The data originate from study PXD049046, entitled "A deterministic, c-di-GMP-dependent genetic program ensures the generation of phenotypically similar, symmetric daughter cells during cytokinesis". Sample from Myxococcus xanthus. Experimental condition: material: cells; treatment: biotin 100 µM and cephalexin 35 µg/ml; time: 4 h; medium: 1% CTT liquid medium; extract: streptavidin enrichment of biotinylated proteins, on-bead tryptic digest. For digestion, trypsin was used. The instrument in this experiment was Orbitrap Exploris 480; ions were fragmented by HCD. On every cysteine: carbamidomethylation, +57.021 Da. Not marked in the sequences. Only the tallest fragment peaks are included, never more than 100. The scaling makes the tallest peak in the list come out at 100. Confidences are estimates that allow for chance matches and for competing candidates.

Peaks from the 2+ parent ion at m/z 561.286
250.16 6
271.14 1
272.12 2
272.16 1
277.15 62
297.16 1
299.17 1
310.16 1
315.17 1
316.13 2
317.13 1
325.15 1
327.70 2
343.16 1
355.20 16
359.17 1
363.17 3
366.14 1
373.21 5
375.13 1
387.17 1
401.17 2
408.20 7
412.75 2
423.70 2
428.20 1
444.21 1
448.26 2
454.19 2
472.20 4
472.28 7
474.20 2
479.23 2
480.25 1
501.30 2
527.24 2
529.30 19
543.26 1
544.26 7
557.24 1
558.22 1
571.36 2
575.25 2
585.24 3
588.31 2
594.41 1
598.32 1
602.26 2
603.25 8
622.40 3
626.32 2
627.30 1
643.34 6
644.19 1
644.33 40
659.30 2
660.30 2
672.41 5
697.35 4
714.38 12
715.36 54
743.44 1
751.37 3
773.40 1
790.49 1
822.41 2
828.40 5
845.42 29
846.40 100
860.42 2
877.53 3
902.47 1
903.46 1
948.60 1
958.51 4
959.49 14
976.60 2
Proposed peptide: YLMANGVEPK
Confidence in the match: near certain
Formula: C50H80N12O15S | Theoretical neutral mass: 1120.5587 Da | Explained intensity: 35% | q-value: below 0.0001
Ions assigned:
277.15,b(2)
845.42,y(8)
529.30,y(5)
355.20,y(3)-H2O
714.38,y(7)
408.20,b(3)
643.34,y(6)
373.21,y(3)
828.40,y(8)-NH3
958.51,y(9)
697.35,y(7)-NH3
479.23,b(4)
626.32,y(6)-NH3
271.14,int(NGV)
317.13,int(MAN)